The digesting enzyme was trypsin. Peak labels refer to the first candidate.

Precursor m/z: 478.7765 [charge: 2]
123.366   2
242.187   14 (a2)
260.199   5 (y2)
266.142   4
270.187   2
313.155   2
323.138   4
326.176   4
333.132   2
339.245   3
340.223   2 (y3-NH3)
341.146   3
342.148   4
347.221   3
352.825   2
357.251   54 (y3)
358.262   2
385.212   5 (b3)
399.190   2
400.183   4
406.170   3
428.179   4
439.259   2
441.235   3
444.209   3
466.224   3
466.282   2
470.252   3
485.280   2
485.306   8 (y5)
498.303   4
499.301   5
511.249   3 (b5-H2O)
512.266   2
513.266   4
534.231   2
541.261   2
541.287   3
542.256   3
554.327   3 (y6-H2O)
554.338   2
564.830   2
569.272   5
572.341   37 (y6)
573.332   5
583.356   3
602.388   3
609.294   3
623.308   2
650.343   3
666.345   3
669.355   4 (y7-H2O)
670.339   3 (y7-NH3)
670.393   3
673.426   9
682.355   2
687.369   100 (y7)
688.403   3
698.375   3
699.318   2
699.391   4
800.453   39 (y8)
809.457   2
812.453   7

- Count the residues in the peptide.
  A total of 9 residues.

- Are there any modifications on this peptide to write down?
  Yes, it is modified: carbamidomethylation on the N-terminus.

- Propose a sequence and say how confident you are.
  * [+57.0215]-VLDSGAPIK, 0.90

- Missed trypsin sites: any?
  Missed sites: 0.

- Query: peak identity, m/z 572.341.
  m/z 572.341 is due to y6, that is, the last 6 residues (SGAPIK), charge 1+.